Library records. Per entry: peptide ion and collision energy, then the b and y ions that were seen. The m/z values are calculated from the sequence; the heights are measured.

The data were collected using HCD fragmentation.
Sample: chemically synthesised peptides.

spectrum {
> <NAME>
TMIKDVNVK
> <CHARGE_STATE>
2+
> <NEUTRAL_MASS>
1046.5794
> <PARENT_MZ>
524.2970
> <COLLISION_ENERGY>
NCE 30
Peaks
- 147.113 / 36 <y1>
- 233.095 / 93 <b2>
- 246.181 / 11 <y2>
- 346.180 / 10 <b3>
- 351.711 / 8 <y6 2+>
- 360.224 / 8 <y3>
- 401.710 / 3 <b7 2+>
- 408.253 / 57 <y7 2+>
- 451.244 / 1 <b8 2+>
- 459.293 / 22 <y4>
- 473.773 / 31 <y8 2+>
- 474.274 / 15 <b4>
- 574.320 / 51 <y5>
- 589.301 / 12 <b5>
- 688.370 / 9 <b6>
- 702.414 / 93 <y6>
- 802.413 / 18 <b7>
- 815.499 / 100 <y7>
- 901.481 / 9 <b8>
- 946.539 / 4 <y8>
}

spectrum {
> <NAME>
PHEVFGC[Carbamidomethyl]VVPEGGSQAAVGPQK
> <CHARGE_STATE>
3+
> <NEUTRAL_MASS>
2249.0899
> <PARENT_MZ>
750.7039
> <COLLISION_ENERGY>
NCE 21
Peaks
- 147.113 / 2 <y1>
- 372.224 / 3 <y3>
- 414.179 / 5 <b7 2+>
- 429.246 / 12 <y4>
- 463.713 / 26 <b8 2+>
- 513.247 / 23 <b9 2+>
- 528.314 / 2 <y5>
- 599.351 / 3 <y6>
- 613.312 / 100 <y13 2+>
- 626.295 / 2 <b11 2+>
- 654.806 / 3 <b12 2+>
- 662.846 / 4 <y14 2+>
- 670.388 / 4 <y7>
- 826.380 / 3 <b16 2+>
- 827.350 / 7 <b7>
- 861.899 / 4 <b17 2+>
- 911.433 / 7 <b18 2+>
- 926.419 / 31 <b8>
- 942.500 / 6 <y10>
- 999.522 / 7 <y11>
- 1025.487 / 41 <b9>
- 1128.564 / 2 <y12>
- 1225.617 / 51 <y13>
}

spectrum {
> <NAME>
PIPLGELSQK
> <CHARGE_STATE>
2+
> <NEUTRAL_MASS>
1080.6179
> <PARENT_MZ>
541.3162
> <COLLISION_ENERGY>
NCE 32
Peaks
- 147.113 / 13 <y1>
- 211.144 / 46 <b2>
- 275.171 / 2 <y2>
- 362.203 / 6 <y3>
- 436.248 / 69 <y8 2+>
- 475.287 / 5 <y4>
- 604.330 / 4 <y5>
- 661.352 / 34 <y6>
- 774.436 / 15 <y7>
- 871.488 / 100 <y8>
}